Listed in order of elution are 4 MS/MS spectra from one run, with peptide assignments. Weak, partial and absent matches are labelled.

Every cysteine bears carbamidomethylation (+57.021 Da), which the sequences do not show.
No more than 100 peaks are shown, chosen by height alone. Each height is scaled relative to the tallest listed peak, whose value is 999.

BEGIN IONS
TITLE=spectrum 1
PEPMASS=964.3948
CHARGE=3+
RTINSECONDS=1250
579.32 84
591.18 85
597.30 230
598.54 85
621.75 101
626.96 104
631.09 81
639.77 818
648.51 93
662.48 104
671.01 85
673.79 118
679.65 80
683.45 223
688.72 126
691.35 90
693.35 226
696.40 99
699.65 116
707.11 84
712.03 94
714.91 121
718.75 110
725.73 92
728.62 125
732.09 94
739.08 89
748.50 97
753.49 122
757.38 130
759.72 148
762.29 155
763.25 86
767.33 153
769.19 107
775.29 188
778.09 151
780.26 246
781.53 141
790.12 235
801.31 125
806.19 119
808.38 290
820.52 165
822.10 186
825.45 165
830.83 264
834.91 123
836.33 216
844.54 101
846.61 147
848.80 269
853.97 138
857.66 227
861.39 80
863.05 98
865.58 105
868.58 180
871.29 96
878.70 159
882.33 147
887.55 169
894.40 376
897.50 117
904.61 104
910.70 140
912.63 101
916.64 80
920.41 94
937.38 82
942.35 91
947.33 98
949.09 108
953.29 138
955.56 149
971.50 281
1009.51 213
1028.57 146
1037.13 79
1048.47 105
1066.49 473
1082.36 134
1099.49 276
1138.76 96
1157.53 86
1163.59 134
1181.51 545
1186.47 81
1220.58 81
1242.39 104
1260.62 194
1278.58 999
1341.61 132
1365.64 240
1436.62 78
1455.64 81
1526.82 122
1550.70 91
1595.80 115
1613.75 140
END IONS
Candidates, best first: no peptide assigned

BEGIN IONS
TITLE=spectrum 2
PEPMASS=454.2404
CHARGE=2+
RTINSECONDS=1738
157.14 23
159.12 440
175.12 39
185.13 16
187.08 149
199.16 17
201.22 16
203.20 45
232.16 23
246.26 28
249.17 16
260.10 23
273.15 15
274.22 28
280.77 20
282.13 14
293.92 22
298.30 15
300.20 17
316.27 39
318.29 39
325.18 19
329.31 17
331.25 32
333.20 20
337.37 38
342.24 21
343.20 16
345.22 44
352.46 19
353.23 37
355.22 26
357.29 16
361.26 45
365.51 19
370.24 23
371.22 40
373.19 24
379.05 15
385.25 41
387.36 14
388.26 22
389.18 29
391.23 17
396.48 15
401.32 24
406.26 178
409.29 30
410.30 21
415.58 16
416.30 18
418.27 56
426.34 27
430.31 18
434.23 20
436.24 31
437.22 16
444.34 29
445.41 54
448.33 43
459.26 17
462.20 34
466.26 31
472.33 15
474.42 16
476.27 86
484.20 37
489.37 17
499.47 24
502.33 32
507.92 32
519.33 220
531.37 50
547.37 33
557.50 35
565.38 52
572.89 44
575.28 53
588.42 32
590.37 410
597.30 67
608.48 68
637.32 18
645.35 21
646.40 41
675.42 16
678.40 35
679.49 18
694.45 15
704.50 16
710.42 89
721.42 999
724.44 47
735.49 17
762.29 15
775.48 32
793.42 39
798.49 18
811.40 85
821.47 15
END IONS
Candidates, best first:
- SVMAICVK [probable, 95%]
Bonds covered: 5 of 7
Labelled peaks:
159.12	a(2)+
187.08	b(2)+
246.26	y(2)+
371.22	b(4)-H2O+
388.26	y(3)-H2O+
406.26	y(3)+
484.20	b(5)-H2O+
519.33	y(4)+
590.37	y(5)+
721.42	y(6)+

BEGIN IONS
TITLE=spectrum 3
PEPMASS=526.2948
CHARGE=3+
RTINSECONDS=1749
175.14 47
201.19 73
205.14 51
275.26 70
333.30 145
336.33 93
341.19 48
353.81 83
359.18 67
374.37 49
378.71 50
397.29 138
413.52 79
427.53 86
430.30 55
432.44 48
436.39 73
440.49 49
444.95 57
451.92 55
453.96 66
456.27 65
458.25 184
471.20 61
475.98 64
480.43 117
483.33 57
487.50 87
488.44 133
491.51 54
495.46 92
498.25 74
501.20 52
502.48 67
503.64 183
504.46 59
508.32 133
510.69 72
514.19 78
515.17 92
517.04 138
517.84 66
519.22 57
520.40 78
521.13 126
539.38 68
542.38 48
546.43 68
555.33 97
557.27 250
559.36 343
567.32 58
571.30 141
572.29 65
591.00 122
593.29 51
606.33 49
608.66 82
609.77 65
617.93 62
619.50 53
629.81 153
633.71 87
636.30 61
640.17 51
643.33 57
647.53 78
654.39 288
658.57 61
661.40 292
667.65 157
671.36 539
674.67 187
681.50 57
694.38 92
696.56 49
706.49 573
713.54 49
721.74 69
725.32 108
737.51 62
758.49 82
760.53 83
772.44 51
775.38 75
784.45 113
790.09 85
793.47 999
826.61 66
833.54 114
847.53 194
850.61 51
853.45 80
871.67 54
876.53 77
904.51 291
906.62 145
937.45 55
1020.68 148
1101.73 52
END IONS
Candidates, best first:
- QTEIKALQQYVQK [likely, 80%]
Labelled peaks:
275.26	y(2)+
333.30	y(5)++
336.33	b(6)++
341.19	b(3)-H2O+
359.18	b(3)+
374.37	y(3)+
397.29	y(6)++
453.96	y(7)++
521.13	b(9)++
671.36	b(6)+
674.67	y(11)++
725.32	y(12)++
784.45	b(7)+
793.47	y(6)+
906.62	y(7)+

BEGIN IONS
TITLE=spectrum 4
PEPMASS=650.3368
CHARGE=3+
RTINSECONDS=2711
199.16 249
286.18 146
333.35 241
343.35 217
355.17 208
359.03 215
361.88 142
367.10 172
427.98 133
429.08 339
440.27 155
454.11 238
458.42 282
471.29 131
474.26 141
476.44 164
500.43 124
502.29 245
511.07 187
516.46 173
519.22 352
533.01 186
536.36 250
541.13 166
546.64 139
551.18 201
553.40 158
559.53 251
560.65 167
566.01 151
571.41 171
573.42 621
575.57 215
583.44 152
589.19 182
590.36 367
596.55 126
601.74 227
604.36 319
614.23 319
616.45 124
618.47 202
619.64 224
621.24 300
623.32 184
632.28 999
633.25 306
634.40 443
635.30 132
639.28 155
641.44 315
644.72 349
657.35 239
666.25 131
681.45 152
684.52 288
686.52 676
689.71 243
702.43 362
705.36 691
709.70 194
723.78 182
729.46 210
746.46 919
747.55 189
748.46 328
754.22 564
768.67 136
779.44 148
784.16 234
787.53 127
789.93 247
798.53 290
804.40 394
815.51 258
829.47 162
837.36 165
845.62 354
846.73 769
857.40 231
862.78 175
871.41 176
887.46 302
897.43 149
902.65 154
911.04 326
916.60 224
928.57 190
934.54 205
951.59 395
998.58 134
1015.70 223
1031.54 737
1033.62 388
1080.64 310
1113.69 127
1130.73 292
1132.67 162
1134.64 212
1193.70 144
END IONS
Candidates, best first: none found

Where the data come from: Experimental condition: run type: fraction series; organism: Candidatus Nanohaloarchaeum antarcticus with Halorubrum lacusprofundi (enrichment co-culture); material: cells (whole cell protein extract); extract: SDS-PAGE gel slice, in-gel trypsin digest; fraction: gel slice 95-175 kDa. The proteins were cleaved with trypsin. Measurements were performed with Orbitrap Fusion Lumos as the instrument. MS2 resolution: low (0.5 m/z tolerance).